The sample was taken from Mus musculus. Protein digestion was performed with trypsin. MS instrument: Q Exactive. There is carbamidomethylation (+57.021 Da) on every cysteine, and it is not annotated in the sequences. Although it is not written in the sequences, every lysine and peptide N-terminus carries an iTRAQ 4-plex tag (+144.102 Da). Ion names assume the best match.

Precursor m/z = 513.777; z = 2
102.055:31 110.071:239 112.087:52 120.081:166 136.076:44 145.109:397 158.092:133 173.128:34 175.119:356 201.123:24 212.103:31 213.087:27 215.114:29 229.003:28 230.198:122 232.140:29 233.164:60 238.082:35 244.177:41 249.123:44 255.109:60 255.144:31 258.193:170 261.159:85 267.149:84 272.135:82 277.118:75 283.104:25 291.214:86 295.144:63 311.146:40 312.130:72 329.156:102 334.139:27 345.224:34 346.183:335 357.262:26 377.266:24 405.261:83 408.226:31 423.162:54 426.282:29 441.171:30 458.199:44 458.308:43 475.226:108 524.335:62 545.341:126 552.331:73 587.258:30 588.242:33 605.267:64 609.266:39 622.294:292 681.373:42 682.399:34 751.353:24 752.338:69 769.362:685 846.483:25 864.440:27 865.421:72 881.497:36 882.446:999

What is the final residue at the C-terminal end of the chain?
Arginine, written R.

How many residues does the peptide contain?
7 residues in total.

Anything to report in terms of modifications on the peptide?
None to report.

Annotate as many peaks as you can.
y1 +R at 175.119; y3 +GN at 346.183; y4 +E at 475.226; y5 +F at 622.294; y6 +F at 769.362; b1 +L at 258.193; b2 +F at 405.261; b3 +F at 552.331; b4 +E at 681.373; y1-NH3 at 158.092; y2-NH3 at 272.135; y3-NH3 at 329.156; y4-NH3 at 458.199; y5-NH3 at 605.267; y6-H2O at 751.353; y6-NH3 at 752.338; a1 at 230.198; a2 at 377.266; a3 at 524.335; int(FE-CO) at 249.123; int(FF-CO) at 267.149; int(FE) at 277.118; int(FF) at 295.144; int(FEG) at 334.139; imm E at 102.055; imm R-NH3 at 112.087; imm F at 120.081; cleaved tag at 145.109

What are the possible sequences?
  LFFEGNR [very strong, 99%]